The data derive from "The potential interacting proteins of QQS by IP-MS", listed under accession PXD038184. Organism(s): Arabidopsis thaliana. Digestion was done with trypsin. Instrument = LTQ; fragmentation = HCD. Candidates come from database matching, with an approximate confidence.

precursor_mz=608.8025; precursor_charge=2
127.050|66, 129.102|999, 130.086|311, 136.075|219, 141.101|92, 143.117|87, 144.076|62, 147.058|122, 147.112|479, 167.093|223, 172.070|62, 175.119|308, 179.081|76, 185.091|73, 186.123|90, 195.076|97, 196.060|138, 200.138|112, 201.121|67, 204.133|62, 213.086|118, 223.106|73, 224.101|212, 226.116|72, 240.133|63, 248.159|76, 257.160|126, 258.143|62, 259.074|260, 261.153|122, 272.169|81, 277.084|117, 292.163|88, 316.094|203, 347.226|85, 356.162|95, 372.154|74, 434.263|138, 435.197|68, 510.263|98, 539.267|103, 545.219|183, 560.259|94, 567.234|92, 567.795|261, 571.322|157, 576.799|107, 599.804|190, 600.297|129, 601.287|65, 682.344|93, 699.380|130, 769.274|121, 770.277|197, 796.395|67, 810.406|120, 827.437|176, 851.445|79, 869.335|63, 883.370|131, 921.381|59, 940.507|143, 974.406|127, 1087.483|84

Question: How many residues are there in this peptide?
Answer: Its length is 10 residues.

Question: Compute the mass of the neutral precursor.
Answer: 1215.590 Da, where the mass equals 2 times (m/z − 1.00728).

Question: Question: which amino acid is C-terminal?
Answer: Lysine [K].

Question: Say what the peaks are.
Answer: [(147.112, "y1 +K"), (347.226, "y3 +SL"), (434.263, "y4 +S"), (571.322, "y5 +H"), (699.380, "y6 +Q"), (827.437, "y7 +Q"), (940.507, "y8 +L"), (277.084, "b2 +EM[Oxidation]"), (129.102, "y1-H2O"), (130.086, "y1-NH3"), (682.344, "y6-NH3"), (810.406, "y7-NH3"), (213.086, "b2-CH4SO"), (259.074, "b2-H2O"), (372.154, "b3-H2O"), (599.804, "parent-H2O(2+)"), (600.297, "parent-NH3(2+)")]

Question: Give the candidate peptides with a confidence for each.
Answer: EM[Oxidation]LQQHSSLK
Est. probability: 99%

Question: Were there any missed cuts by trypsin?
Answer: No, none.

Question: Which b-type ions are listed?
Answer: b2.